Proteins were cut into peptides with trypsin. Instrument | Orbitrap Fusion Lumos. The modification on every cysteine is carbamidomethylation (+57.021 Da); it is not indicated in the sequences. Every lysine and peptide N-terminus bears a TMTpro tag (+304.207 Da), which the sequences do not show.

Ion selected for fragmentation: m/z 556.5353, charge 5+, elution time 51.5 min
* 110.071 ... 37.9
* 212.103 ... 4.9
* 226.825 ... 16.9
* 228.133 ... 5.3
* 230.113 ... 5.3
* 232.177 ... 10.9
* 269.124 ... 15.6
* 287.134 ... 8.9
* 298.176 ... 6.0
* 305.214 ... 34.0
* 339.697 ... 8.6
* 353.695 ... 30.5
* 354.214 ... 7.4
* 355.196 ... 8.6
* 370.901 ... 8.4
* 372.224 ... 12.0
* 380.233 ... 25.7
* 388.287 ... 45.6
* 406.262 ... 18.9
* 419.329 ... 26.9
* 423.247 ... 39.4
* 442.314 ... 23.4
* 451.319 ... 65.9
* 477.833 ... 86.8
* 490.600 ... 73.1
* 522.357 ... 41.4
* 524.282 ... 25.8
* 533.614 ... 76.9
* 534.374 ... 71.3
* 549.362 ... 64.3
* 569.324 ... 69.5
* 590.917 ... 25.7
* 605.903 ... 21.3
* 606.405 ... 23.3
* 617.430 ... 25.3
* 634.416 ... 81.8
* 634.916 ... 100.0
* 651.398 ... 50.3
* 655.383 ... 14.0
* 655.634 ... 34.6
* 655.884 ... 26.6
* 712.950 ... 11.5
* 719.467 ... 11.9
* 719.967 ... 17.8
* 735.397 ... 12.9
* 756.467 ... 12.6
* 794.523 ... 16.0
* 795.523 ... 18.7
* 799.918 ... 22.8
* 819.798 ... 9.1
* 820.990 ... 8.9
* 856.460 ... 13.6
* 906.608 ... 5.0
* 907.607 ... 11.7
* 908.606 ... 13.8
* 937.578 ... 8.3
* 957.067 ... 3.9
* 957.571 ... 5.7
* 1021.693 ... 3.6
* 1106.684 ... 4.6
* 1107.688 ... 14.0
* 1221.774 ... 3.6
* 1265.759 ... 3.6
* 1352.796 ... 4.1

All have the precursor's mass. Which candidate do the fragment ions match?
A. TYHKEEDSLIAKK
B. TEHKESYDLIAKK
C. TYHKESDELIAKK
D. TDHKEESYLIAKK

Chosen: C (TYHKESDELIAKK). Ion types: b and y; matched: 15 for A, 9 for B, 18 for C and 9 for D.

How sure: confident, 99%
Matched peaks:
451.319,y1
442.314,y2++
477.833,y3++
534.374,y4++
590.917,y5++
712.950,y7++
756.467,y8++
820.990,y9++
406.262,b1
569.324,b2
353.695,b3++
380.233,b4+++
423.247,b5+++
735.397,b7++
490.600,b7+++
799.918,b8++
533.614,b8+++
856.460,b9++
617.430,int IAK
110.071,immonium H
305.214,cleaved tag